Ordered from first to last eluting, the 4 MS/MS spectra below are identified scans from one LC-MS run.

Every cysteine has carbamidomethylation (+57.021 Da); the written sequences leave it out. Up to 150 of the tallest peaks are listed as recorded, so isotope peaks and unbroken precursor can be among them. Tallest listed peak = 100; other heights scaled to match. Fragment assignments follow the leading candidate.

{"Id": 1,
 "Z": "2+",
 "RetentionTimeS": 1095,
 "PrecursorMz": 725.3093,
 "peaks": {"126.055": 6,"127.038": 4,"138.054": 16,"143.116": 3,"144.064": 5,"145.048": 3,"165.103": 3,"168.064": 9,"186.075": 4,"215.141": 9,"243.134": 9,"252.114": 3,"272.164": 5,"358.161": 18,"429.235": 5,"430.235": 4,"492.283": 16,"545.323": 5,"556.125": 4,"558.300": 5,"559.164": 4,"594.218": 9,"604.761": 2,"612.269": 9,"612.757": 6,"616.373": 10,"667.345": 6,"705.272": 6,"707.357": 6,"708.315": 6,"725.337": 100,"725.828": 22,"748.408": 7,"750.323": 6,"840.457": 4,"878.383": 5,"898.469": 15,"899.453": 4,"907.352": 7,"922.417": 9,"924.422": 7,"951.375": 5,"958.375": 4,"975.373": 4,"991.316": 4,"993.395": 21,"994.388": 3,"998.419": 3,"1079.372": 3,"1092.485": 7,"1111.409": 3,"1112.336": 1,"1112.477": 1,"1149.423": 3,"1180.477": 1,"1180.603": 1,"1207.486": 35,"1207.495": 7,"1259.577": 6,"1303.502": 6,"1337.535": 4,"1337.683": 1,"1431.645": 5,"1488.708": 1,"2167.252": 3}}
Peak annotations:
- y7+, 878.383
- y8+, 993.395
- y9+, 1092.485
- y10+, 1207.495
- b2+, 243.134
- b3+, 358.161
- b11+, 1303.502
- y8-H2O+, 975.373
- a2+, 215.141
Peptide candidates:
  IEDVDEDEDKDK - strong

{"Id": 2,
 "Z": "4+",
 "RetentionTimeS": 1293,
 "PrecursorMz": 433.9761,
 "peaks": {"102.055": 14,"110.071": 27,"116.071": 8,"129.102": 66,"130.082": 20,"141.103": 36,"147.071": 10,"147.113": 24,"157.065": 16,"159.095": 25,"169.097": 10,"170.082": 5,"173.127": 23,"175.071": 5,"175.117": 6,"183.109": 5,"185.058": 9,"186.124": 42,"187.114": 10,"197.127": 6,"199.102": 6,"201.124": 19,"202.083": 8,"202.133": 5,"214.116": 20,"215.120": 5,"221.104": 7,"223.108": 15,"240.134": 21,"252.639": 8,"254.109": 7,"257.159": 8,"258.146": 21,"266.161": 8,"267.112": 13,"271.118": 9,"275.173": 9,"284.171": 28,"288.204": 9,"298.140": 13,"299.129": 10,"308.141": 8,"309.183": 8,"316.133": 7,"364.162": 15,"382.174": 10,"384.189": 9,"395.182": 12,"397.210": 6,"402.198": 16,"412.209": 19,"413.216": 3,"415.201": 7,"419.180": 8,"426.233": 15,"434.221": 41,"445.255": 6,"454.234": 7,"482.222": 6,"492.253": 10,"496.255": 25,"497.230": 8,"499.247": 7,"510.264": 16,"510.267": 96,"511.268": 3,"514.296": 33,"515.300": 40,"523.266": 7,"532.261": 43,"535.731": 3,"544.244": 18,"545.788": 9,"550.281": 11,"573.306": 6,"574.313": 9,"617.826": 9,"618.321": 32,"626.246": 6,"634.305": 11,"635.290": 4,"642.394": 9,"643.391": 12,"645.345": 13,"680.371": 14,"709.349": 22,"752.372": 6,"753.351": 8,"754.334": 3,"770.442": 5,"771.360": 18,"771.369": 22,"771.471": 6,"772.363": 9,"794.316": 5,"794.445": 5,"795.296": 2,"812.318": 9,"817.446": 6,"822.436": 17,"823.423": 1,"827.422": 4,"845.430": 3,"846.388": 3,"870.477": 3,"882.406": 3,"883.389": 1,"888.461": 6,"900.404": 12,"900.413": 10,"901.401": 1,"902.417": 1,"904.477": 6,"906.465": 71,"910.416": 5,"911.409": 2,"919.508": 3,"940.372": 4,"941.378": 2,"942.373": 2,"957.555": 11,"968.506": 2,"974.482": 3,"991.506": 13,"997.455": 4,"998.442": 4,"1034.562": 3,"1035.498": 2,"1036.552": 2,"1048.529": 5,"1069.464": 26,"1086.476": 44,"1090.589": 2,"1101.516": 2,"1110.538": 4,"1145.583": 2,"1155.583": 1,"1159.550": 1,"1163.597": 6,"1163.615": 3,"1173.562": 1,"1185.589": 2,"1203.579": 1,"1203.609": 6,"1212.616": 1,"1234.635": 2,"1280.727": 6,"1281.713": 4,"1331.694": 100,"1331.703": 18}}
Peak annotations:
- y1+, 147.113
- y2+, 284.171
- y4+, 510.267
- y6+, 680.371
- y8+, 906.465
- y9+, 1034.562
- y10+, 1163.597
- y11+, 1234.635
- y11++, 617.826
- y12+, 1331.694
- b2+, 201.124
- b4+, 402.198
- b5+, 499.247
- b8+, 827.422
- b11+, 1110.538
- y1-H2O+, 129.102
- y2-H2O+, 266.161
- y4-H2O+, 492.253
- y8-H2O+, 888.461
- y10-H2O+, 1145.583
- y10-H2O++, 573.306
- b2-H2O+, 183.109
- b4-H2O+, 384.189
- b5-NH3+, 482.222
- b9-NH3++, 454.234
- b10-H2O+, 1035.498
- a2+, 173.127
- internal-PAE, 298.140
- internal-PEH, 364.162
- internal-PEGL, 397.210
- internal-PAEK, 426.233
- imm. E, 102.055
- imm. H, 110.071
- y4+ iso1, 511.268
Peptide candidates:
  LSSNPAEKPEGLPEHK - very strong

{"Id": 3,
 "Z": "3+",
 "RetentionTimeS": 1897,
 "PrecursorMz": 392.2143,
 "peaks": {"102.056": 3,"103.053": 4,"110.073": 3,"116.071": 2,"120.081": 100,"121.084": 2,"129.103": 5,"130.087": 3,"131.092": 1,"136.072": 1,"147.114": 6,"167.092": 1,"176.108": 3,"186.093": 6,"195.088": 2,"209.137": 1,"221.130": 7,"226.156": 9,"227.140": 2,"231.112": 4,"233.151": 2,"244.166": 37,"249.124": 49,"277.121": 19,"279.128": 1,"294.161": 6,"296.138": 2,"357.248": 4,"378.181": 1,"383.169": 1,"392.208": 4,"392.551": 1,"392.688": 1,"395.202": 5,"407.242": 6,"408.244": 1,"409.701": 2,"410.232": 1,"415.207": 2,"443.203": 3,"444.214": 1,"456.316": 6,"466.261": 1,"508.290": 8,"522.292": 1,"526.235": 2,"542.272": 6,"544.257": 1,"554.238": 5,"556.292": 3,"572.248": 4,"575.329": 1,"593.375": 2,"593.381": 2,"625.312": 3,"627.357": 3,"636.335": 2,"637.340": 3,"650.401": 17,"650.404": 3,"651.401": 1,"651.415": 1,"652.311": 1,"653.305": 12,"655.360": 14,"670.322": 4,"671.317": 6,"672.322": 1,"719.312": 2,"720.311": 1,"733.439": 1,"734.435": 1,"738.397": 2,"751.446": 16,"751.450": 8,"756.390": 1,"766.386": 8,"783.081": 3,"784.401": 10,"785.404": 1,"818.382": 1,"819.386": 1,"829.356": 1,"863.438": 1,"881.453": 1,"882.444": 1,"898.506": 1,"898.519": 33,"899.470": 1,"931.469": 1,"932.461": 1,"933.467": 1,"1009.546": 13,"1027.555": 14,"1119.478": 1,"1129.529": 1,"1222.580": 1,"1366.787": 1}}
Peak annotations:
- y1+, 147.114
- y2+, 244.166
- y3+, 357.248
- y4+, 456.316
- y5+, 593.375
- y6+, 650.401
- y7+, 751.446
- y8+, 898.519
- y9+, 1027.555
- b2+, 277.121
- b6+, 719.312
- b7+, 818.382
- b7++, 409.701
- b8+, 931.469
- y1-H2O+, 129.103
- y1-NH3+, 130.087
- y2-H2O+, 226.156
- y2-NH3+, 227.140
- y7-H2O+, 733.439
- y9-H2O+, 1009.546
- a2+, 249.124
- internal-GH-CO, 167.092
- internal-GH, 195.088
- internal-TGH, 296.138
- internal-TGHV, 395.202
- internal-GHVI, 407.242
- internal-FTGH, 443.203
- imm. E, 102.056
- imm. H, 110.073
- imm. F, 120.081
- imm. F iso1, 121.084
- internal-GHVI iso1, 408.244
- y6+ iso1, 651.401
- b6+ iso1, 720.311
Peptide candidates:
  FEFTGHVIPK - very strong

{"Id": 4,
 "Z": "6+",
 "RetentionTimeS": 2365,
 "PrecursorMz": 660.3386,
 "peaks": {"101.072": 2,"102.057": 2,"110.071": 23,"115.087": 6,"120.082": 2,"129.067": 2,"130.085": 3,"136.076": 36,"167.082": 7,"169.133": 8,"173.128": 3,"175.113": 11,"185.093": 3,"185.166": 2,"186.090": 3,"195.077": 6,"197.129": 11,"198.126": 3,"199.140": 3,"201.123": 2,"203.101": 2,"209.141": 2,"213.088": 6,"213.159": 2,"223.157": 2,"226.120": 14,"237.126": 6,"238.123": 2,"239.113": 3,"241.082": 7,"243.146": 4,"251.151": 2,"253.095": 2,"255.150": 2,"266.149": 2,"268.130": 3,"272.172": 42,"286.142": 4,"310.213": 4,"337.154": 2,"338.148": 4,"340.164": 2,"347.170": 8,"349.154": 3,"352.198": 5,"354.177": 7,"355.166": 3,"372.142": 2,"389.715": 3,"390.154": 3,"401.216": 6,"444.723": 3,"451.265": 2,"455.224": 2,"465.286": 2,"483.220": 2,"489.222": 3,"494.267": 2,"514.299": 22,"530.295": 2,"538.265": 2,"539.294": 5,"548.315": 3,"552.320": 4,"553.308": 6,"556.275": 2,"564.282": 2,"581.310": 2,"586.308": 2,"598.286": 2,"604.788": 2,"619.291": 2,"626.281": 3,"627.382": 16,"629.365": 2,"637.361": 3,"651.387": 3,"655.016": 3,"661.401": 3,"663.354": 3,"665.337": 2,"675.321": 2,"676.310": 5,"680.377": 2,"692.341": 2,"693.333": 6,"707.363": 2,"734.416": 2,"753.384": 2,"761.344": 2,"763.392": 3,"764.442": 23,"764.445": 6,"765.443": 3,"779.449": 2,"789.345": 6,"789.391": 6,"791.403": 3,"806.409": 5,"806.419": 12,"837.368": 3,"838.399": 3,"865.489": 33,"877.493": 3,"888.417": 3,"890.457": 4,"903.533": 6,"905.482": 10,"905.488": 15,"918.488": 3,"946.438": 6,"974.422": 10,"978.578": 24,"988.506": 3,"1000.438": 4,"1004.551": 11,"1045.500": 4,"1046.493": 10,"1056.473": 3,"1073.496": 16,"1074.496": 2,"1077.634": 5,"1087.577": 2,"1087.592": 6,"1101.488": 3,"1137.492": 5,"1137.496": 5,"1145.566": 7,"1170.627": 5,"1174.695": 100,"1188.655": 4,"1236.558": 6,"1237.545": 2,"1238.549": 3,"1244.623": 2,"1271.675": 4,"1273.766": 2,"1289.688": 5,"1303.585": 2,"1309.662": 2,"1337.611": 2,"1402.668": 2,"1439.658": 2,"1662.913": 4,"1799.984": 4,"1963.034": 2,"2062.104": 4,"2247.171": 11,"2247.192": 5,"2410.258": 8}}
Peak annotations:
- y2+, 272.172
- y3+, 401.216
- y4+, 514.299
- y5+, 627.382
- y6+, 764.442
- y7+, 865.489
- y8+, 978.578
- y9+, 1077.634
- y10+, 1174.695
- y11+, 1273.766
- y14+, 1662.913
- y15+, 1799.984
- y16+, 1963.034
- y16+++, 655.016
- y17+, 2062.104
- y19+, 2247.171
- y20+, 2410.258
- b2+, 241.082
- b9+, 1046.493
- b10+, 1145.566
- b11+, 1244.623
- y2-NH3+, 255.150
- b10-H2O++, 564.282
- a2+, 213.088
- internal-VP-CO, 169.133
- internal-VT-CO, 173.128
- internal-LV-CO, 185.166
- internal-VP, 197.129
- internal-PQ-CO, 198.126
- internal-VT, 201.123
- internal-LV, 213.159
- internal-HL-CO, 223.157
- internal-PQ, 226.120
- internal-TH, 239.113
- internal-HL, 251.151
- internal-HD, 253.095
- internal-PVI, 310.213
- internal-TTH, 340.164
- internal-YGQ, 349.154
- internal-THL, 352.198
- internal-PQQ, 354.177
- internal-HHD, 390.154
- internal-THLV, 451.265
- internal-PQQT, 455.224
- internal-ITHL, 465.286
- internal-EPQQ, 483.220
- internal-HDHV, 489.222
- internal-PQQTT, 556.275
- internal-PVITHL, 661.401
- internal-PQQTTH, 693.333
- imm. Q, 101.072
- imm. H, 110.071
- imm. Y, 136.076
- y6+ iso1, 765.443
Peptide candidates:
  [Gln->pyro-Glu]-QEPQQTTHLVVTTTYGQVYHHDHVPVITHLLEPR - very strong

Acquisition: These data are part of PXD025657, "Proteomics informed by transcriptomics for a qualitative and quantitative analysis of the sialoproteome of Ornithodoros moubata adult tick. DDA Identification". The sample was obtained from Ornithodoros moubata. Digestion enzyme: trypsin. Acquisition instrument: TripleTOF 6600.